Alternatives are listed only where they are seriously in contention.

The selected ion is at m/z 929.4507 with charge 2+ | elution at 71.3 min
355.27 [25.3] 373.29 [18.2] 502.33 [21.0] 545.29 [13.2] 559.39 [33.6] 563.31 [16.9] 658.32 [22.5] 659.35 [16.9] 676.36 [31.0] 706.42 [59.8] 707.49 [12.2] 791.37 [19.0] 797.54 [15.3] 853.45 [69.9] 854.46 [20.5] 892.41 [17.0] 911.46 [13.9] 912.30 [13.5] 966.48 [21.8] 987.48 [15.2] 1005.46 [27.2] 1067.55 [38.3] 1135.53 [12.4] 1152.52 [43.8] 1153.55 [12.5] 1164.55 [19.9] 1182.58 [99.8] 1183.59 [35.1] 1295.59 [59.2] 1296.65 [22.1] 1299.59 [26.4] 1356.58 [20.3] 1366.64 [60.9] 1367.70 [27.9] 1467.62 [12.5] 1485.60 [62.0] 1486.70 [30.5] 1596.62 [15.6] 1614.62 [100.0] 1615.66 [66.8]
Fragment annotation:
* 373.29 = y3 +EPK
* 502.33 = y4 +E
* 559.39 = y5 +G
* 706.42 = y6 +F
* 853.45 = y7 +M[Oxidation]
* 966.48 = y8 +L
* 1067.55 = y9 +T
* 1182.58 = y10 +D
* 1295.59 = y11 +L
* 1366.64 = y12 +A
* 797.54 = y14++ +NI
* 563.31 = b5
* 676.36 = b6 +L
* 791.37 = b7 +D
* 892.41 = b8 +T
* 1005.46 = b9 +L
* 1152.52 = b10 +M[Oxidation]
* 1299.59 = b11 +F
* 1356.58 = b12 +G
* 1485.60 = b13 +E
* 1614.62 = b14 +E
* 355.27 = y3-H2O
* 1164.55 = y10-H2O
* 545.29 = b5-H2O
* 658.32 = b6-H2O
* 987.48 = b9-H2O
* 1135.53 = b10-NH3
* 1467.62 = b13-H2O
* 1596.62 = b14-H2O
* 707.49 = y6 13C
* 854.46 = y7 13C
* 1153.55 = b10 13C
* 1183.59 = y10 13C
* 1296.65 = y11 13C
* 1367.70 = y12 13C
* 1486.70 = b13 13C
* 1615.66 = b14 13C
Interpretation: TYNIALDTLM[Oxidation]FGEEPK, probability 99%
Formula: C83H128N18O28S | Calculated monoisotopic mass: 1856.8866 Da | Precursor error: +0.1 ppm | Intensity explained: 97% | Bonds covered: 12 of 15 | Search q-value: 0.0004 | Source protein: Cupin domain-containing protein (GAN91_19485, A0A0N7IAW8) | Position in protein: 58-73 | Species: Bacteroides thetaiotaomicron | Observed mass: 1856.887 Da | Residues whose order the peaks leave open: T1-Y2, N3-I4, P15-K16

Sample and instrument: The sample was taken from Bacteroides thetaiotaomicron. Conditions of this sample: strain: 3731. Digestion was done with trypsin. Instrument and fragmentation method: LTQ Orbitrap Classic, CID. MS2 resolution: low (0.5 m/z tolerance).